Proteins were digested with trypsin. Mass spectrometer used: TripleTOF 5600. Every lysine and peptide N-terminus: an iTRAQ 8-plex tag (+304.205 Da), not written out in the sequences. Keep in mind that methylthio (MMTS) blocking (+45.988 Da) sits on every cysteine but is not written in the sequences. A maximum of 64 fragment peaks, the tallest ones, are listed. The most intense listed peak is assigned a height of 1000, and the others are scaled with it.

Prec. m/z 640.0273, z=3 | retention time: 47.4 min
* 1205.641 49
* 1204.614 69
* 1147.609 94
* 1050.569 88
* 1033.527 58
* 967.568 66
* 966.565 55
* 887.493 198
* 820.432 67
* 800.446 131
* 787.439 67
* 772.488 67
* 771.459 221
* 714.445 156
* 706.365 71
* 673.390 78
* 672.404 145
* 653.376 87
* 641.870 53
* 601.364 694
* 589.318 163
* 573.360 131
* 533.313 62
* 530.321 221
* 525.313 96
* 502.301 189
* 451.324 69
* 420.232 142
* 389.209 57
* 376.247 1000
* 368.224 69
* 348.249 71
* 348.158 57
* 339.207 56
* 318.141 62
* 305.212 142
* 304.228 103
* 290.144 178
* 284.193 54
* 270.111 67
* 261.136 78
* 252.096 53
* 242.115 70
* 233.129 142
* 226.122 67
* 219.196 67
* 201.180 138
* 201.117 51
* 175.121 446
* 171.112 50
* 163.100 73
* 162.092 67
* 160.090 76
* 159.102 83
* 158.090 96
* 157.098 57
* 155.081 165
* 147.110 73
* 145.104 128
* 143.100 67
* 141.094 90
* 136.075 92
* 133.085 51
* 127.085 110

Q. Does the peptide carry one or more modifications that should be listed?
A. Negative.

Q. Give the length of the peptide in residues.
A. Residues: 16.

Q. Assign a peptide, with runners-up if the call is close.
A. APGAIGPYSQAVLVDR
ID confidence: near certain, 99%
Other contenders: none

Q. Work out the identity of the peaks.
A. {"376.25": "b1", "601.36": "b4", "175.12": "y1", "771.46": "b6", "530.32": "b3", "887.49": "y8", "502.30": "y4", "290.14": "y2", "155.08": "internal PG", "714.45": "b5", "672.40": "y6", "305.21": "tag ion", "800.45": "y7", "127.09": "internal PG-CO", "158.09": "y1-NH3", "1147.61": "y10", "136.08": "imm Y", "1050.57": "y9", "348.25": "a1", "1204.61": "y11", "1033.53": "y9-NH3", "389.21": "y3", "171.11": "internal IG"}

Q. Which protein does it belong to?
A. 2-iminobutanoate/2-iminopropanoate deaminase (RIDA, P52758), residues 14 to 29.